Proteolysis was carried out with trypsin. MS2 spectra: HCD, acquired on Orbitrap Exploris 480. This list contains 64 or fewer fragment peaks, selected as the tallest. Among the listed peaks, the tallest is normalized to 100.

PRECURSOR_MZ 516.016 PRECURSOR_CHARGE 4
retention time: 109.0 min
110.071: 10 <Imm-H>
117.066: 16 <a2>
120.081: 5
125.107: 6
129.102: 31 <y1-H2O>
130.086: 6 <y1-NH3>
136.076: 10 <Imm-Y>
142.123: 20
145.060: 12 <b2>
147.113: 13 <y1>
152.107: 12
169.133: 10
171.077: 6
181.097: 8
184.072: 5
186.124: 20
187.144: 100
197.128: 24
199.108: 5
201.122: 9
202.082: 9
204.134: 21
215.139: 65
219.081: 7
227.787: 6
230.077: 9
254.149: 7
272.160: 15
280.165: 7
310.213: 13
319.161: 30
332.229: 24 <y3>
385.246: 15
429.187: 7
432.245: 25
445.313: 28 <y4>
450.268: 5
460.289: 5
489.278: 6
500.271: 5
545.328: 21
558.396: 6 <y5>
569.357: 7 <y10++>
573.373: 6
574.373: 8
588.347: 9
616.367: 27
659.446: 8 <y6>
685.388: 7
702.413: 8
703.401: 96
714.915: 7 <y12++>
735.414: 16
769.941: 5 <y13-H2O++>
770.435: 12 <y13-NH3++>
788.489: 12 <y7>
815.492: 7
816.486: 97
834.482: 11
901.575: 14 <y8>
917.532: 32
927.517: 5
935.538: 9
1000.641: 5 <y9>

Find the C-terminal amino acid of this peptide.
K, that is, lysine.

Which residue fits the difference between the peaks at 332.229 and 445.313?
Here the gap is 113.084, a match for leucine or isoleucine (L/I) with its residue mass of 113.084.

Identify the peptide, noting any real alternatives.
GSNDMQYQHVIETLIGKK
Confidence: firm, 98%
Another precursor seems to contribute: LTLSALLDGK (2+, m/z 515.81): 204.13 y2, 215.14 b2, 319.16 y3, 432.25 y4, 545.33 y5, 616.37 y6, 703.40 y7, 816.49 y8, 917.53 y9